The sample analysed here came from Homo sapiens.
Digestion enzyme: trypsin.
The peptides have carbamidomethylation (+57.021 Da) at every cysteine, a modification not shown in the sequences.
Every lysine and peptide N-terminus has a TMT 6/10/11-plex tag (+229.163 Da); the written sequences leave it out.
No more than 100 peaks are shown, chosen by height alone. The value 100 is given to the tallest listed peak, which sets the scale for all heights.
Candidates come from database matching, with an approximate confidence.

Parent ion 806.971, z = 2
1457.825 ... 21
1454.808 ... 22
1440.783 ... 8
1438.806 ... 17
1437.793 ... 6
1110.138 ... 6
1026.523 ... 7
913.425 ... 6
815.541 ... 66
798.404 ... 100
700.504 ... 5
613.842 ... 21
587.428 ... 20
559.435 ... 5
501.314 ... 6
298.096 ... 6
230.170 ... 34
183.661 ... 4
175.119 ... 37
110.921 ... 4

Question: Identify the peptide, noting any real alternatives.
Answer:
- KLDHCNIVR, probability 99%

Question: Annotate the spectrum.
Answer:
175.119,y1
501.314,y4
798.404,y6
913.425,y7
1026.523,y8
587.428,b1
700.504,b2
815.541,b3
613.842,b6++
1438.806,b8
559.435,a1
298.096,HC internal
230.170,whole tag

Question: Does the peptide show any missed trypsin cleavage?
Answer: The number of missed sites is 1: after K1.

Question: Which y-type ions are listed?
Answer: y1, y4, y6, y7 and y8.

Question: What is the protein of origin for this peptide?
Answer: Glycogen synthase kinase-3 beta (GSK3B, P49841), residues 103 to 111 (not unique: other genes encoding it, 1).